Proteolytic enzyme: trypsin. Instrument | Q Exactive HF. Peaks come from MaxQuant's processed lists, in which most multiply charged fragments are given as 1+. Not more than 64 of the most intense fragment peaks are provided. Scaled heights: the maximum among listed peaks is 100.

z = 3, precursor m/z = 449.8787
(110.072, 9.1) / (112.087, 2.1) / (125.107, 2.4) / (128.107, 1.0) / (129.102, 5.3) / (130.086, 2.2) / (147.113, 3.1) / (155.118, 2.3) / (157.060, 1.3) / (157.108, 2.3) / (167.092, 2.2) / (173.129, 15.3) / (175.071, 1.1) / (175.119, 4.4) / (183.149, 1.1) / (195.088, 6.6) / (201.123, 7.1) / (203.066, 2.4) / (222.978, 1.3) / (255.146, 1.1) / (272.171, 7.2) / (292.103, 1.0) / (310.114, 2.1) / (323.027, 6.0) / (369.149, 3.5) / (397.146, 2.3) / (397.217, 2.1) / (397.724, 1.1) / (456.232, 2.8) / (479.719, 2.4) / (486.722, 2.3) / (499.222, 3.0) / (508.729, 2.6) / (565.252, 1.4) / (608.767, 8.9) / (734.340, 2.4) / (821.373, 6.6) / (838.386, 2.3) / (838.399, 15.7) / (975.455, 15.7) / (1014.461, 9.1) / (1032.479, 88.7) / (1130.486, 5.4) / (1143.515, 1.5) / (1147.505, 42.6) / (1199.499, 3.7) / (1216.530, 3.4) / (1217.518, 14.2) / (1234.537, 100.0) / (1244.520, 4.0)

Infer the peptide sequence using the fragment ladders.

Neutral precursor mass: 1346.614 Da, from m/z 449.8787 at charge 3+.

Reading the y ions from the C-terminus, with water plus a proton (19.018) as the start:
y1 175.119: +156.101 = R
y2 272.171: +97.052 = P
y? 838.399: +566.228 = a stretch that the mass alone does not identify
y? 975.455: +137.056 = H
y? 1032.479: +57.024 = G
y? 1147.505: +115.026 = D
y? 1234.537: +87.032 = S
The last y ion falls 113.08 short of MH+, which corresponds to L/I

The steps fix LSDGH[gap 566.228]PR, where a mass stands for residues that they leave open. Any L could be I.

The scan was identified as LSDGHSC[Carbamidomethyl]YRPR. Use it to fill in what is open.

The gap of 566.228 is SC[Carbamidomethyl]YR, calculated 566.227.
Whole peptide: calculated 1346.615 Da, measured 1346.614.

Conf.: 99%
Interpreted peaks:
- imm H, 110.07
- imm R-NH3, 112.09
- y1-H2O, 157.11
- int. GH-CO, 167.09
- a2, 173.13
- int. SD-CO, 175.07
- y1, 175.12
- int. GH, 195.09
- b2, 201.12
- int. SD, 203.07
- y2-NH3, 255.15
- y2, 272.17
- int. DGH, 310.11
- int. SDGH, 397.15
- y7-NH3^2, 479.72
- y9-H2O^2, 565.25
- y10-H2O^2, 608.77
- y5-NH3, 734.34
- y6-NH3, 821.37
- y6, 838.40
- y7, 975.46
- y8-H2O, 1014.46
- y8, 1032.48
- y9-NH3, 1130.49
- y9, 1147.51
- y10-H2O, 1216.53
- y10-NH3, 1217.52
- y10, 1234.54